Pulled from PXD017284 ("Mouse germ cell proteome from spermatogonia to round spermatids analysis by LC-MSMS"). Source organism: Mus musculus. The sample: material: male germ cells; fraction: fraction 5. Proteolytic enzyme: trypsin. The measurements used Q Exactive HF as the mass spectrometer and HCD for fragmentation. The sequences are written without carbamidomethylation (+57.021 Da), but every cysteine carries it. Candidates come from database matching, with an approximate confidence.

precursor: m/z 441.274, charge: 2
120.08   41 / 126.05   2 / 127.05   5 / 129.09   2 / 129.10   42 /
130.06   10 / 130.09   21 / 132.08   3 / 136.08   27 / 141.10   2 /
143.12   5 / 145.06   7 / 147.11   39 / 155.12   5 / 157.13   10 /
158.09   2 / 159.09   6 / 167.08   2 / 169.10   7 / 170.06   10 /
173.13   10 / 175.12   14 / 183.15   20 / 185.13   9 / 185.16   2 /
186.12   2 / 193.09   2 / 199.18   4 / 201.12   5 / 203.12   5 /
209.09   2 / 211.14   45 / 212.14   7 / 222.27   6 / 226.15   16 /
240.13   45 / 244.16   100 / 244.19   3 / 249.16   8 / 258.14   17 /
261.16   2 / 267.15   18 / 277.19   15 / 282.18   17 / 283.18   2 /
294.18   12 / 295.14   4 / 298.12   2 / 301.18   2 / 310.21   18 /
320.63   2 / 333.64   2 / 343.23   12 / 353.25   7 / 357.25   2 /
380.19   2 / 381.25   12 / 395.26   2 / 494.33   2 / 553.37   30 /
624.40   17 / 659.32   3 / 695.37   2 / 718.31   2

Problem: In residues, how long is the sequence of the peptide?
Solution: Its length is 9 residues.

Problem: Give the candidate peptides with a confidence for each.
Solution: GSLAPLVPK
Chance of being right: 0.99

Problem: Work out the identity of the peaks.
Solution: 147.11 is y1; 244.16 is y2; 343.23 is y3; 553.37 is y5; 277.19 is y5++; 624.40 is y6; 145.06 is b2; 258.14 is b3; 129.10 is y1-H2O; 130.09 is y1-NH3; 226.15 is y2-H2O; 127.05 is b2-H2O; 240.13 is b3-H2O; 141.10 is AP-CO internal; 157.13 is LA-CO internal; 169.10 is AP internal; 173.13 is SL-CO internal; 183.15 is PL-CO internal; 185.13 is LA internal; 201.12 is SL internal; 211.14 is PL internal; 282.18 is LAP internal; 310.21 is PLV internal; 381.25 is APLV internal; 395.26 is LAPL internal

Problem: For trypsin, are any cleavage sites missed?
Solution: The peptide contains none.